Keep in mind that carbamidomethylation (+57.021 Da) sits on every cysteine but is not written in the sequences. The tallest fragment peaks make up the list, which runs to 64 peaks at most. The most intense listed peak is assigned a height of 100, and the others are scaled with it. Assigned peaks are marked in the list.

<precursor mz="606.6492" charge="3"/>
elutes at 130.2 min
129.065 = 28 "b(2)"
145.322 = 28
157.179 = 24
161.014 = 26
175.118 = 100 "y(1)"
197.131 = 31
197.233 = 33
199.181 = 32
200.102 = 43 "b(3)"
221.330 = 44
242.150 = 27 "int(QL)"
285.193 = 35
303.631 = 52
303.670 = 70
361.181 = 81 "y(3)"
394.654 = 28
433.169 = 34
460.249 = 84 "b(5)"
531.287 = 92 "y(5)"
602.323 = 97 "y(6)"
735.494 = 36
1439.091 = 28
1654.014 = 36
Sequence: AGALFQLLEDSAAAVADR (prob. 90%)
Modified residues: none | Calculated monoisotopic mass: 1816.9319 Da | Matched intensity: 51% | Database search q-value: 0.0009 | From protein: Tubulin polyglutamylase complex subunit 1 (TPGS1, Q6ZTW0) | Position in protein: 198-215 | Measured neutral mass: 1816.926 Da

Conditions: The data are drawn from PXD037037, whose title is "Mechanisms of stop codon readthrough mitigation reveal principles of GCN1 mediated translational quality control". Species listed for the study: Caenorhabditis elegans and Homo sapiens. The proteins underwent trypsin digestion. For these measurements the instrument was Q Exactive HF and fragmentation was done by HCD.